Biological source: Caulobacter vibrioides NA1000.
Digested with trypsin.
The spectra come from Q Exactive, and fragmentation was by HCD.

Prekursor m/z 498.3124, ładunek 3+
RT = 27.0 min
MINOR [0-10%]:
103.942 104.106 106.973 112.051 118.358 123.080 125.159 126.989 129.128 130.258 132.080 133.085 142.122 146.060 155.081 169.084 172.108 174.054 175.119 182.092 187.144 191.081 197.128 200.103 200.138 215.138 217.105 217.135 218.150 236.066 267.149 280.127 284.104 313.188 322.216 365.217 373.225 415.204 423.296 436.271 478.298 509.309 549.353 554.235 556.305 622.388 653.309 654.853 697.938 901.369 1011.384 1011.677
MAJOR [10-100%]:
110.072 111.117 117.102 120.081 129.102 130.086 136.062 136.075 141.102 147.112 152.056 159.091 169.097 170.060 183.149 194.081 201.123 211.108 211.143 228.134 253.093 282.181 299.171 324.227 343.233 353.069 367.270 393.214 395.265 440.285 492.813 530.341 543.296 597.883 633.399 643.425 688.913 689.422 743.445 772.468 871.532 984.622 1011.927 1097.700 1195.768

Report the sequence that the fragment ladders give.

From precursor m/z 498.3124 and charge 3+, the neutral mass comes to 1491.915 Da.

y ladder as read from the C-terminus, with water plus a proton (19.018) as the base:
y1 147.112: +128.094 = K
y ion 530.341: +383.229 = an unresolved gap
y ion 643.425: +113.084 = L/I
y ion 772.468: +129.043 = E
y ion 871.532: +99.064 = V
y ion 984.622: +113.090 = L/I
y ion 1097.700: +113.078 = L/I
The last y ion falls 395.22 short of MH+, which corresponds to an unresolved gap

With a proton (1.007) as the starting point, the b ladder from the N-terminus reads:
b2 228.134: +227.127 = a gap that may be A + R, or L/I + N, or Q + V (this step gives no order)
b3 299.171: +71.037 = A
b5 509.309: +210.138 = a gap that may be L/I + P (this step gives no order)
b6 622.388: +113.079 = L/I

Across the two ladders, b 299.171 to the complement of y 1097.700: 97.06 = P

Combined: [gap 227.127]APLLVEL[gap 383.229]K. These steps give only the mass of each gap. Read L as L or I.

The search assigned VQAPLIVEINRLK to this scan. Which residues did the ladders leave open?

The gap of 227.127 is VQ, calculated 227.127.
The gap of 383.229 is NRL, calculated 383.228.
Peptide mass: 1491.914 Da (calculated).

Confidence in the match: 99%
Annotated peaks: 129.102 = y1-18 | 130.086 = y1-17 | 147.112 = y1 | 200.138 = a2 | 211.108 = b2-17 | 228.134 = b2 | 282.181 = APL internal | 299.171 = b3 | 322.216 = y5^2 | 324.227 = PLI internal | 395.265 = APLI internal | 423.296 = PLIV internal | 436.271 = y7^2 | 492.813 = y8^2 | 509.309 = b5 | 530.341 = y4 | 549.353 = y9^2 | 597.883 = y10^2 | 622.388 = b6 | 633.399 = y11^2 | 643.425 = y5 | 688.913 = y12-17^2 | 772.468 = y6 | 871.532 = y7 | 984.622 = y8 | 1097.700 = y9